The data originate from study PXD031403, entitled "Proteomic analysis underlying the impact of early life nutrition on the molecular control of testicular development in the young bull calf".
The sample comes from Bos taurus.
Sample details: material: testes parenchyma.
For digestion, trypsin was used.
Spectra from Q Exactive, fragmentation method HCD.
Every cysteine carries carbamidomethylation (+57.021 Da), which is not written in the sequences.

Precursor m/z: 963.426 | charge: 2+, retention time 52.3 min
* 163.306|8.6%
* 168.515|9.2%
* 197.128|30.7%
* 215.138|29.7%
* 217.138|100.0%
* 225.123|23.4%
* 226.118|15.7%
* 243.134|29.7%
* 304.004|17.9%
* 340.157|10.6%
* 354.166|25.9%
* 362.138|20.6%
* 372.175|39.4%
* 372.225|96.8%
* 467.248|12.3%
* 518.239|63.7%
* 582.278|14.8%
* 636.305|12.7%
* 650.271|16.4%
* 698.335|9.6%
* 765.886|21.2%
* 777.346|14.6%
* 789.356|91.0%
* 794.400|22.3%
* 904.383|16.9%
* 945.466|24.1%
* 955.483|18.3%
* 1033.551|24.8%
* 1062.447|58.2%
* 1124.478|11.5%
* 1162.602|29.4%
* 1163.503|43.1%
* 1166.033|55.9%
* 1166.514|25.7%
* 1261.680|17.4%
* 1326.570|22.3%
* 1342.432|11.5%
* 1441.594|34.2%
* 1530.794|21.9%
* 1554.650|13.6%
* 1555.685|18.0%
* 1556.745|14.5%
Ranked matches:
  EIEIDYTGTDPSSPCNK (99%)
Chemical formula: C80H124N20O33S; Calculated mass: 1924.8360 Da; Matched intensity: 43%; Bond coverage: 9 of 16; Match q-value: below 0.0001; Protein: Cell cycle control protein 50A (TMEM30A, Q17QL5); Location: 77-93; Organism: Bos taurus; Neutral mass: 1924.837 Da; Residues whose order the peaks leave open: E1-I2, G8-T9, P11-S13, P14-K17
Peak labels:
mz,ion
215.138,a2
225.123,b2-H2O
243.134,b2
354.166,b3-H2O
372.175,b3
467.248,b4-H2O
518.239,y4
582.278,b5-H2O
789.356,y7
904.383,y8
1062.447,y10
1163.503,y11
1326.570,y12
1441.594,y13
1554.650,y14